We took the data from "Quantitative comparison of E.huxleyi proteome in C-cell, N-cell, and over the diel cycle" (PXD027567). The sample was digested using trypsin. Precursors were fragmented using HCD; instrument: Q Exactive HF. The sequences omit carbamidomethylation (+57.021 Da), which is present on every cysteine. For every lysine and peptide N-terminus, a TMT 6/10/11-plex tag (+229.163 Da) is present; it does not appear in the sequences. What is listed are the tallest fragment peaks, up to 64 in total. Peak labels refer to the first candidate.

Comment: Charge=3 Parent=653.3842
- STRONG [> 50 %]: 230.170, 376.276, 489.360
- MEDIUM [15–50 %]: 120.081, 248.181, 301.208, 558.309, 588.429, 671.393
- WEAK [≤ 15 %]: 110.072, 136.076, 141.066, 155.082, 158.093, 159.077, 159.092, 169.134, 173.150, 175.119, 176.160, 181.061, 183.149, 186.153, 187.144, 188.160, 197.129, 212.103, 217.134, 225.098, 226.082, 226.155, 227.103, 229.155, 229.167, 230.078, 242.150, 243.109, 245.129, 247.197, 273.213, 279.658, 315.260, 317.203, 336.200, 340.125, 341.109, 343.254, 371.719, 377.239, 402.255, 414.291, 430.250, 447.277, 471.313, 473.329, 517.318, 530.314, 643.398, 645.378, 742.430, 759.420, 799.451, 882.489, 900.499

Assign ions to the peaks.
376.276 y1 +K | 489.360 y2 +L | 588.429 y3 +V | 301.208 b1 +A | 430.250 b2 +E | 558.309 b3 +Q | 671.393 b4 +L | 742.430 b5 +A | 799.451 b6 +G | 900.499 b7 +T | 882.489 b7-H2O | 273.213 a1 | 402.255 a2 | 530.314 a3 | 643.398 a4 | 141.066 int GT-H2O | 159.077 int GT | 230.078 int ND | 242.150 int QL | 243.109 int QN | 230.170 cleaved tag

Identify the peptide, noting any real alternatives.
AEQLAGTIQNDVLK
Certainty: confident

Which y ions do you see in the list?
y1, y2 and y3.

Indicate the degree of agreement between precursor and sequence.
Referenced to the computed m/z of 653.3823, the error is +3.0 ppm.

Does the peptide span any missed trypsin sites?
It has none.

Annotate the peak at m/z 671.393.
The ion b4 gives the peak at m/z 671.393; it corresponds to the first 4 residues (AEQL), charge 1+.